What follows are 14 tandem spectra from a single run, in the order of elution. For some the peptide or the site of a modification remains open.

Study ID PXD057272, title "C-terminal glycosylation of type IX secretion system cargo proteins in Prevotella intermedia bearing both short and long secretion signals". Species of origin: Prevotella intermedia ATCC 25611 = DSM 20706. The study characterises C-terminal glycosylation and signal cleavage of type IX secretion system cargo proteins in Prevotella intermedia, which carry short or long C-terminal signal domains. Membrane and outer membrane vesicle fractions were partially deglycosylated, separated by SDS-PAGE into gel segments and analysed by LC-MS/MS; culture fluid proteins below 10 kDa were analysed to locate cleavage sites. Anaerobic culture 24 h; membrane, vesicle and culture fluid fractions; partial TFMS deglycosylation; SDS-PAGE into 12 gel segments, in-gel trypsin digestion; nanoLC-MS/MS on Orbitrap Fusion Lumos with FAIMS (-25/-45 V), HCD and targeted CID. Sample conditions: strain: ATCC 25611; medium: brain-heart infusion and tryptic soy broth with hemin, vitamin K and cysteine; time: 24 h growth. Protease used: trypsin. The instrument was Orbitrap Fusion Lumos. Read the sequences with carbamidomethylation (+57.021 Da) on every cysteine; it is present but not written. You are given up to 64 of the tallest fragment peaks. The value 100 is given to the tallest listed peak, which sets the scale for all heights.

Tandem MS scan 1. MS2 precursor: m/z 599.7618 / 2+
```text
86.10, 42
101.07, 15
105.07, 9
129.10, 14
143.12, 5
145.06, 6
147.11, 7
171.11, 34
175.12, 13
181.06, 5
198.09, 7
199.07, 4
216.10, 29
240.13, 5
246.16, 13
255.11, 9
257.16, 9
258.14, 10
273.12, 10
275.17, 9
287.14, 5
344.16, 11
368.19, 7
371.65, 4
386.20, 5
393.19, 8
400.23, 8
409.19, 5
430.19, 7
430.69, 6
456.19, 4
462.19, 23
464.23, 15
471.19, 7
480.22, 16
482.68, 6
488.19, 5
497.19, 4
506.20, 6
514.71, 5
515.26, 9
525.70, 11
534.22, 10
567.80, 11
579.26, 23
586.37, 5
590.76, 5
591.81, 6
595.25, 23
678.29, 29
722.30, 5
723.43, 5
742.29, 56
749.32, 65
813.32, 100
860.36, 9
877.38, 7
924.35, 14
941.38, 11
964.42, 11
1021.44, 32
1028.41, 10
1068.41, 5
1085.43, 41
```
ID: unidentified

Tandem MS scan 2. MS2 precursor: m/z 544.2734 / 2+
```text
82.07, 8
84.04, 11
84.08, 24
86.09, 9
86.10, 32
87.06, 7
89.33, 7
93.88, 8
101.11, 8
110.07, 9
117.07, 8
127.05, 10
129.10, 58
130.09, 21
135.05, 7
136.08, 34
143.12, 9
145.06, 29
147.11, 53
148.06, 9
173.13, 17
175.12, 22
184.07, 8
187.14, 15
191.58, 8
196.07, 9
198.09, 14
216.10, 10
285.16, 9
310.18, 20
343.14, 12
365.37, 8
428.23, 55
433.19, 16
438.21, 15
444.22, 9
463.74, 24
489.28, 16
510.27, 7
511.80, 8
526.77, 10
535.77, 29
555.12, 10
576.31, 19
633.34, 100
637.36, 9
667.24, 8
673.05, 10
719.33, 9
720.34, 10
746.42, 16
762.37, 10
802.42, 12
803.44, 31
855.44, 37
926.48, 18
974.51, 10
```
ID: unknown

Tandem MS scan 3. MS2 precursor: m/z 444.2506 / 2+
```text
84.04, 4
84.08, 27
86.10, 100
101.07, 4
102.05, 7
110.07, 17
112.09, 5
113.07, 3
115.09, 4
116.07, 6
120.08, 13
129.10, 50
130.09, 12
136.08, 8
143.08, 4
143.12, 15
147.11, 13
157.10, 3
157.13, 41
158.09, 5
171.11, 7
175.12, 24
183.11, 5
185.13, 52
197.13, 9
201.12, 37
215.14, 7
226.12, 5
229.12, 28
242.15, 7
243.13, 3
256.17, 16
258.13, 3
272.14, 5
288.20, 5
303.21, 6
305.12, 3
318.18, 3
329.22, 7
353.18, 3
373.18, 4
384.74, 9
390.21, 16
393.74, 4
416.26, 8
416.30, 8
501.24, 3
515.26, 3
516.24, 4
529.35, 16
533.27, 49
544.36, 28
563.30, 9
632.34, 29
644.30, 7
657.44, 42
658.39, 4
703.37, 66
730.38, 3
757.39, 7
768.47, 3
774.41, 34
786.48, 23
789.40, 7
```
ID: LAAEWGLK, 0.35
Assignments:
Imm-E-H2O: 84.04
Imm-K-NH3: 84.08
Imm-L/I: 86.10
Imm-E: 102.05
y1-H2O: 129.10
y1-NH3: 130.09
y1: 147.11
a2: 157.13
b2: 185.13
b3: 256.17
y5: 632.34
y6: 703.37
y7-NH3: 757.39
y7: 774.41

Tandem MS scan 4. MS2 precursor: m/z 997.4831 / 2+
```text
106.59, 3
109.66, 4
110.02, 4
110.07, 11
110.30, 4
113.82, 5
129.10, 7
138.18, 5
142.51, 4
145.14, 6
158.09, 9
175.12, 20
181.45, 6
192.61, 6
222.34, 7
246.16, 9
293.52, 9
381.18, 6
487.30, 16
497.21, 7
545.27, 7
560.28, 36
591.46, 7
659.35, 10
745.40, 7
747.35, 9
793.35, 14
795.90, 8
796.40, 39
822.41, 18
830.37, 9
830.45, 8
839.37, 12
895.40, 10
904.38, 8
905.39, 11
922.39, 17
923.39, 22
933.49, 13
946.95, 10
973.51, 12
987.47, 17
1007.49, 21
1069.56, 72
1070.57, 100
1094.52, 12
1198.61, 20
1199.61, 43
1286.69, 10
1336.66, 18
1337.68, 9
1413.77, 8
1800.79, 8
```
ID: none found
A peptide near this m/z would explain some peaks: VGEDGPTHEPVEQEAQIR, 2+, precursor 995.98. Ions: y1 175.12, y4 487.30, b8 793.35, b9 922.39, y9 1069.56, y10 1198.61

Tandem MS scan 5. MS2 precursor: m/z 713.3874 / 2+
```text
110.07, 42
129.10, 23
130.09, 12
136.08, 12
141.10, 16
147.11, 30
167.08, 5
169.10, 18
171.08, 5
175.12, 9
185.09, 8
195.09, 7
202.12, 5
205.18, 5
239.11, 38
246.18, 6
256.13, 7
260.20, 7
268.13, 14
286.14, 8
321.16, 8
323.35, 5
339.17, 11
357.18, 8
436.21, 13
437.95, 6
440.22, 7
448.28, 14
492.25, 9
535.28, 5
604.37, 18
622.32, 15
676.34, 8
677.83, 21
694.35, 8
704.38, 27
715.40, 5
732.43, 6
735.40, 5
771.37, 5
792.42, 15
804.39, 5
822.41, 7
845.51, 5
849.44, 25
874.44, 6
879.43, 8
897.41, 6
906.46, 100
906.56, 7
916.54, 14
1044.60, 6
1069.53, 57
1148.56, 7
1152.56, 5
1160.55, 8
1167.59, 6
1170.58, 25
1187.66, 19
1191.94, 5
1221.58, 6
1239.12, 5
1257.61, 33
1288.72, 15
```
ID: no confident match
A peptide near this m/z would explain some peaks: APSTYGGGLSVSSSR, 2+, precursor 713.35. Ions: b2 169.10, y1 175.12, b3 256.13, b4 357.18, y4 436.21, y6 622.32, y7 735.40, y8 792.42, b9 804.39, y9 849.44, y10 906.46, y11 1069.53, y12 1170.58, y13 1257.61

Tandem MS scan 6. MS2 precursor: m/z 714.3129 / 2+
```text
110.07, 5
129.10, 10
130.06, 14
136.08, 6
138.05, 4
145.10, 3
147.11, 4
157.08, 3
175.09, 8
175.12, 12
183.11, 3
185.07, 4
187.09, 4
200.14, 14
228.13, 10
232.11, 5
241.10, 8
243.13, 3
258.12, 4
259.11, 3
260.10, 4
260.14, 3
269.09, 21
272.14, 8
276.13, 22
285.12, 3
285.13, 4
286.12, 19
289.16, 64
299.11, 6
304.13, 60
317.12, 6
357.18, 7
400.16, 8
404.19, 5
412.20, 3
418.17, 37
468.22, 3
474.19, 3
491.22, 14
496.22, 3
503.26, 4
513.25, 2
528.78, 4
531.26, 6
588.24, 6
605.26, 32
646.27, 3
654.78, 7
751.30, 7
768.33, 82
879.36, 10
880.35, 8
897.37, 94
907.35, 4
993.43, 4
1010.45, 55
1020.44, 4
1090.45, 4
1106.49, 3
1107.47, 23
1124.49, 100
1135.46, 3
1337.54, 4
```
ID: no confident match

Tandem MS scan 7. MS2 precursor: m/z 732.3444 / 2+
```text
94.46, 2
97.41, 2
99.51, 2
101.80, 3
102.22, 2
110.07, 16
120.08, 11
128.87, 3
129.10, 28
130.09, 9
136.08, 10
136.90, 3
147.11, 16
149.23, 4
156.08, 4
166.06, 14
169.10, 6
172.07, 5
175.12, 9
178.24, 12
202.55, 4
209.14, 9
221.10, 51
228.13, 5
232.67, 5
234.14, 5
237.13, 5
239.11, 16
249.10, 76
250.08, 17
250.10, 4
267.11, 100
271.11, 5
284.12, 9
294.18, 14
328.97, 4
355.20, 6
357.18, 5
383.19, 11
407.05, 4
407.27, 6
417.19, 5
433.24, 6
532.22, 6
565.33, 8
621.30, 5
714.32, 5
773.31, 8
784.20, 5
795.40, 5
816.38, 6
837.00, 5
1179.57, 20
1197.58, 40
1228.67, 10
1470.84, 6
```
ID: not identified

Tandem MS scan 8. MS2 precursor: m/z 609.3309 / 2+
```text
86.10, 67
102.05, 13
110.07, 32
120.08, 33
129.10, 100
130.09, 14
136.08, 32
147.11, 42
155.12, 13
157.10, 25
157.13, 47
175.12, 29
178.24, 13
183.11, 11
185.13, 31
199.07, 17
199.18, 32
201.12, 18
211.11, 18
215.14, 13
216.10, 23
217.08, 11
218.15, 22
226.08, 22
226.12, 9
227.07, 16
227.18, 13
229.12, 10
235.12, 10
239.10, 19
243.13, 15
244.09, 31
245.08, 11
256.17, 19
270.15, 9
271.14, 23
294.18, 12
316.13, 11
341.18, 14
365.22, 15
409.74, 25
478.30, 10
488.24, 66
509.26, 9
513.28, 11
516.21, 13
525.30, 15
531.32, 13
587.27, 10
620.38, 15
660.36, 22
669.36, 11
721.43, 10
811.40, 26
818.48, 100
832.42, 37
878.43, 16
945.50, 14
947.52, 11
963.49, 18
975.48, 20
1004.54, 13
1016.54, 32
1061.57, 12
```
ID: no reliable match

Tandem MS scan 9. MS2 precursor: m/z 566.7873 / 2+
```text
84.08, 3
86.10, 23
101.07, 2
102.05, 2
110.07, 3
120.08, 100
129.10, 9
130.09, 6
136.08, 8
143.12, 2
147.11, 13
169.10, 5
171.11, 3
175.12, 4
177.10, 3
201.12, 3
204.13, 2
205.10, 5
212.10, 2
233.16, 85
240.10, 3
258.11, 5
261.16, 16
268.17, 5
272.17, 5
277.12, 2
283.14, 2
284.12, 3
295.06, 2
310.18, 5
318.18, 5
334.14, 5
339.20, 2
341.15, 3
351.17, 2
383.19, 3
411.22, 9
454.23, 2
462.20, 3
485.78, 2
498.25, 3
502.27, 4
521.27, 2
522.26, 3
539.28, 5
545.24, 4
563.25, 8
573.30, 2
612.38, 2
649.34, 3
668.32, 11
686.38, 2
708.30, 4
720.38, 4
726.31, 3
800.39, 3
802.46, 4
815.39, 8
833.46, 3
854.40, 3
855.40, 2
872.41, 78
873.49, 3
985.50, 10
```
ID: no peptide assigned

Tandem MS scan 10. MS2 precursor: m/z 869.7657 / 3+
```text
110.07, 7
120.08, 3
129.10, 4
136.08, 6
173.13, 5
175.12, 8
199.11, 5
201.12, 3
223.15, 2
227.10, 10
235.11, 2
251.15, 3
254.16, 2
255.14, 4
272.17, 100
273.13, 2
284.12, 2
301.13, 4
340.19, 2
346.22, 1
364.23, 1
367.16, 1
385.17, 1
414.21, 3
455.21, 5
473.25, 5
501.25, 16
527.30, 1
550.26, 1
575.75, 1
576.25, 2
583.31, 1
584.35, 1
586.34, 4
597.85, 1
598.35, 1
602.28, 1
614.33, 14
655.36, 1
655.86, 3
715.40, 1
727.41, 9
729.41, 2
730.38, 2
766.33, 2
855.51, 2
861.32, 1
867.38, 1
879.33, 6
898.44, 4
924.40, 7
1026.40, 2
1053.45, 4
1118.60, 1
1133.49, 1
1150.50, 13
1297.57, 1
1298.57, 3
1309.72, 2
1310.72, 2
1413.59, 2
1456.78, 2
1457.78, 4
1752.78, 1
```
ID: SLYHIIKPEIDFPEGTSEYDPR isolated at M+1, 0.90
Assignments:
Imm-H: 110.07
Imm-F: 120.08
Imm-Y: 136.08
a2: 173.13
y1: 175.12
internal PE-CO: 199.11
b2: 201.12
internal HI-CO: 223.15
internal PE: 227.10
internal HI: 251.15
y2-H2O: 254.16
y2-NH3: 255.14
y2: 272.17
internal YH-CO: 273.13
internal PEG: 284.12
internal YH: 301.13
internal PEI: 340.19
internal HII: 364.23
internal PEGT: 385.17
internal LYH: 414.21
internal PEID: 455.21
a4: 473.25
b4: 501.25
internal LYHI: 527.30
y4: 550.26
y10++: 575.75
y10++ isotope: 576.25
a5: 586.34
b10++: 597.85
b10++ isotope: 598.35
internal PEIDF: 602.28
b5: 614.33
b11++: 655.36
b11++ isotope: 655.86
b6: 727.41
y6: 766.33
b7: 855.51
y7: 867.38
y8: 924.40
y9: 1053.45
y10: 1150.50
y11: 1297.57
y11 isotope: 1298.57
b11: 1309.72
b11 isotope: 1310.72
b12: 1456.78
b12 isotope: 1457.78

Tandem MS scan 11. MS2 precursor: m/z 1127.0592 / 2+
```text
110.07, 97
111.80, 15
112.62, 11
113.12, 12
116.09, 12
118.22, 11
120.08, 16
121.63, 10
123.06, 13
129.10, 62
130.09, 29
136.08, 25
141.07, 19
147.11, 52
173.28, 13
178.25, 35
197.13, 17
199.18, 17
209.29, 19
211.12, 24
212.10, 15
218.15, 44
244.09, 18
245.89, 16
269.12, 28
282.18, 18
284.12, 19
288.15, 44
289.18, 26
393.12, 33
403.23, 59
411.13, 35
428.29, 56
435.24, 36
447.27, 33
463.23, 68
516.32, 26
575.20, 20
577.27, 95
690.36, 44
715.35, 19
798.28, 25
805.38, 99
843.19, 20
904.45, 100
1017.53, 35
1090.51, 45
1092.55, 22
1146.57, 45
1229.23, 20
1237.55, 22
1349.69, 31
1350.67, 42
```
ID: unknown

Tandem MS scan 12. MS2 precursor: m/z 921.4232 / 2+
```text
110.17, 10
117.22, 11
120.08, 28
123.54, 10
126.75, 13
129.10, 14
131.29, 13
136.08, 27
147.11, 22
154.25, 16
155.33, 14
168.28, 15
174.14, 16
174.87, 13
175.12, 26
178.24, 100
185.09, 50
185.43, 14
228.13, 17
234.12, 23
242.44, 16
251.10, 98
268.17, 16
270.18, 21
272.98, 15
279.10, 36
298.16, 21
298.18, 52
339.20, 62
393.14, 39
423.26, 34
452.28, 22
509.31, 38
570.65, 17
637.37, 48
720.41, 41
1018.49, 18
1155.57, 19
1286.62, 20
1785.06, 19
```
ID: not identified

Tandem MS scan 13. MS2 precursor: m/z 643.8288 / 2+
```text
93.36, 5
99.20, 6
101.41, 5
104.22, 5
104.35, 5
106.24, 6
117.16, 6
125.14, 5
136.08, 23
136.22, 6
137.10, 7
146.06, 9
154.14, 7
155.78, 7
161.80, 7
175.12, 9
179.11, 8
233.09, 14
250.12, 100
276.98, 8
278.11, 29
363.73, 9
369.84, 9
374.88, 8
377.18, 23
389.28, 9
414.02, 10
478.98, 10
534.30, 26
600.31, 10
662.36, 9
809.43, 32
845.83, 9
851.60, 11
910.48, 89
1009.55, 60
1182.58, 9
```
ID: unassigned

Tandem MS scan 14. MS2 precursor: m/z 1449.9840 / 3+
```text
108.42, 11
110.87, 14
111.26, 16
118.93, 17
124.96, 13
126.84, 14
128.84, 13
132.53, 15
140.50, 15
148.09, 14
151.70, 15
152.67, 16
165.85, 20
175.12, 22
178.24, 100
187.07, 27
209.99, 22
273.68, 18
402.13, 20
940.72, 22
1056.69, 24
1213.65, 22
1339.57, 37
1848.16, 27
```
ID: no peptide assigned